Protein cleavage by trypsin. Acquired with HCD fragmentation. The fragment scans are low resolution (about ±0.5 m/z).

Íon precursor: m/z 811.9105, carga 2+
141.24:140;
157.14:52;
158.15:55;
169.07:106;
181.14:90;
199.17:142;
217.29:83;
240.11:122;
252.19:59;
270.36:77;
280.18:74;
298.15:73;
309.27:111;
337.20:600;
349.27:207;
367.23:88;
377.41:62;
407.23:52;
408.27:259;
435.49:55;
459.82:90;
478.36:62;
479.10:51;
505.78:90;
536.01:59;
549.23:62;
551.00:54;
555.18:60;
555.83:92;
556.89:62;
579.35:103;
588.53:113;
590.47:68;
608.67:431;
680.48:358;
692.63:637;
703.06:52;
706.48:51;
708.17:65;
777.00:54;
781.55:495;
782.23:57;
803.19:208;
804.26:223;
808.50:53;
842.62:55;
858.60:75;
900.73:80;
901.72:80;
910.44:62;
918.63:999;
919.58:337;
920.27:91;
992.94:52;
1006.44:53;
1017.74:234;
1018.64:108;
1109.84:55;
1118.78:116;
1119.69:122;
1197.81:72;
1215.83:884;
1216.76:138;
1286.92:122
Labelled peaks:
- 377.41: y3 +TTR
- 478.36: y4 +T
- 579.35: y5 +T
- 680.48: y6 +T
- 781.55: y7 +T
- 918.63: y8 +H
- 459.82: y8++
- 1017.74: y9 +V
- 1118.78: y10 +T
- 1215.83: y11 +P
- 608.67: y11++
- 1286.92: y12 +A
- 692.63: y13++ +P
- 240.11: b2 +[Gln->pyro-Glu]-QQ
- 337.20: b3 +P
- 408.27: b4 +A
- 842.62: b8
- 157.14: y1-H2O
- 158.15: y1-NH3
- 900.73: y8-H2O
- 901.72: y8-NH3
- 1197.81: y11-H2O
- 588.53: b6-H2O
- 309.27: a3
- 803.19: precursor-H2O++
- 919.58: y8 isotope
- 1018.64: y9 isotope
- 1216.76: y11 isotope
Proposed peptide: [Gln->pyro-Glu]-QQPAPTVHTTTTTTR 99%
Modified residues: cyclisation to pyroglutamate on the N-terminus; Calculated mass: 1621.8060 Da; Error: +0.3 ppm; Bonds covered: 11 of 14; Source protein: WGxxGxxG-CTERM domain-containing protein (DR_1067, Q9RVG2); Residues: 63-77; Stretches of unproven order: Q1-Q2, T13-R15